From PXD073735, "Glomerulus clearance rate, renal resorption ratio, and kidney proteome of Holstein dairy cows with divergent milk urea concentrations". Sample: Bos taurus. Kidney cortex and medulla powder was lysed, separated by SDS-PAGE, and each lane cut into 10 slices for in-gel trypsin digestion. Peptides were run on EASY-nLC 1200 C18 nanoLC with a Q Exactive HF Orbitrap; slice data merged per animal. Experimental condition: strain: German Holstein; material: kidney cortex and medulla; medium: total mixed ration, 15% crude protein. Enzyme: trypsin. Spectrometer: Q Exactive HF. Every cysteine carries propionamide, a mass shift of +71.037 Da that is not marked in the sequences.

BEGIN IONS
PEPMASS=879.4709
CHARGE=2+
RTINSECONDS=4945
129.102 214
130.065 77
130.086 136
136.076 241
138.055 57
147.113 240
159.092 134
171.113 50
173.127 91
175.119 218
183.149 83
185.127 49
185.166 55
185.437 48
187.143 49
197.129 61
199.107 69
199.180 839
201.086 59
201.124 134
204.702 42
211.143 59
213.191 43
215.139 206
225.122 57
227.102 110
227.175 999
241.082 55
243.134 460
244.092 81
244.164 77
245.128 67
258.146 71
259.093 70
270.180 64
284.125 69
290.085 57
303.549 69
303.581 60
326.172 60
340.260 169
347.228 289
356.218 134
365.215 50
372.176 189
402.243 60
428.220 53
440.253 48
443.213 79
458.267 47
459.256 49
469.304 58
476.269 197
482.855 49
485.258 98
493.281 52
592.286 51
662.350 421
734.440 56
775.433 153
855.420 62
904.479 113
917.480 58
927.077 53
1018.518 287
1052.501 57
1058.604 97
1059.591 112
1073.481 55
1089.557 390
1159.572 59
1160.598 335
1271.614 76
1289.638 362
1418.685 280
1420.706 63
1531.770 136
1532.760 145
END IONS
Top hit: LLLEEAANEIWESIK
Confidence in the match: very high
Lower-ranked matches: nothing close
Modifications: none; Elemental formula: C80H128N18O26; Monoisotopic mass: 1756.9247 Da; Precursor mass error: +1.4 ppm; Cleavages seen: 12 of 14; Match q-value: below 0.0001; Taxon: Bos taurus; Observed mass: 1756.927 Da; Order taken from the database: S13-I14
Assigned peaks: 147.11 (y1), 347.23 (y3), 476.27 (y4), 662.35 (y5), 775.43 (y6), 904.48 (y7), 1018.52 (y8), 1089.56 (y9), 1160.60 (y10), 1289.64 (y11), 1418.69 (y12), 1531.77 (y13), 227.18 (b2), 340.26 (b3), 469.30 (b4), 129.10 (y1-H2O), 130.09 (y1-NH3), 458.27 (y4-H2O), 1271.61 (y11-H2O), 199.18 (a2), 173.13 (internal-SI-CO), 201.09 (internal-EA), 201.12 (internal-SI), 215.14 (internal-LE-CO), 225.12 (internal-LE-H2O), 241.08 (internal-EE-H2O), 243.13 (internal-LE), 244.09 (internal-NE), 259.09 (internal-EE), 356.22 (internal-LLE), 372.18 (internal-LEE), 443.21 (internal-LEEA), 485.26 (internal-LLEE), 159.09 (imm(W)), 1532.76 (y13 isotope)